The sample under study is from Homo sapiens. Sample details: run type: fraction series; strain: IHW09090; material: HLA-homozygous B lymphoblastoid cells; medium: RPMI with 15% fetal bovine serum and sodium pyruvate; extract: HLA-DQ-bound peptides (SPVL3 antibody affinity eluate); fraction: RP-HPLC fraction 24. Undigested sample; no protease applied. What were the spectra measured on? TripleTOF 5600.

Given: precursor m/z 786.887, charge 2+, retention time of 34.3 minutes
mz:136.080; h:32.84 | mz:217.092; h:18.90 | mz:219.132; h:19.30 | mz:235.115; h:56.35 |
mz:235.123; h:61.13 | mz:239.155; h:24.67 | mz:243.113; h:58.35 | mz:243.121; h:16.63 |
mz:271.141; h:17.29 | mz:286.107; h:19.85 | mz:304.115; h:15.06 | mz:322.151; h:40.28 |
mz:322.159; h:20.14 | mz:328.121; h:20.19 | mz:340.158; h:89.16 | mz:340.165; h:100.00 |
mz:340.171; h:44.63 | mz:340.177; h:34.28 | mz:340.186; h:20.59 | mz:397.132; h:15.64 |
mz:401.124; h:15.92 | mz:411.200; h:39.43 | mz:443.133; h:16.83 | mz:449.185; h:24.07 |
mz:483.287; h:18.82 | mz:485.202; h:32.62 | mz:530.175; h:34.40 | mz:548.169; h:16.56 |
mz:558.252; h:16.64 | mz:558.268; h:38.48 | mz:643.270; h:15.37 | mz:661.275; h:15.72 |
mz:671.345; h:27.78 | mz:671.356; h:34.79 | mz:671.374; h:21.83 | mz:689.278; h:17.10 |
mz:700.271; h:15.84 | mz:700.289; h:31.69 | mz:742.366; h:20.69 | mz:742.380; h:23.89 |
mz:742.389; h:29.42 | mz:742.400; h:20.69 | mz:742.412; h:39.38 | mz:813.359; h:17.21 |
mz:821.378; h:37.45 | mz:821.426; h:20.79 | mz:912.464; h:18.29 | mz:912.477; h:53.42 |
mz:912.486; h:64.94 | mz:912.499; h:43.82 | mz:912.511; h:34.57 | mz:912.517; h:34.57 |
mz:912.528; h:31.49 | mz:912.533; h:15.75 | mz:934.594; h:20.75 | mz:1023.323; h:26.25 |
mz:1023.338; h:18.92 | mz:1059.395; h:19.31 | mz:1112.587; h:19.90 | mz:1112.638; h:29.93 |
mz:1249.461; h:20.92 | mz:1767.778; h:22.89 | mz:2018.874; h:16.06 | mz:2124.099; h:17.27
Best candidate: EDTDSIGLALFAPHS, confident
Elemental formula: C69H105N17O25
Share of listed intensity explained: 31%
Backbone bonds with an ion: 8 of 14
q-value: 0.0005
Protein match: Nuclear pore membrane glycoprotein 210 (NUP210, Q8TEM1)
Organism: Homo sapiens
Measured neutral mass: 1571.759 Da
Peak annotations:
ion	m/z
y3	340.165
y2	243.113
y9	912.499
y3-H2O	322.151
y4	411.200
y5	558.268
y6	671.356
b5-H2O	530.175
y11	1112.638
y7	742.389
b3-H2O	328.121
internal TDS-H2O	286.107
b8-H2O	813.359
b4-H2O	443.133
b7-H2O	700.271
b6	661.275
b6-H2O	643.270
internal TDS	304.115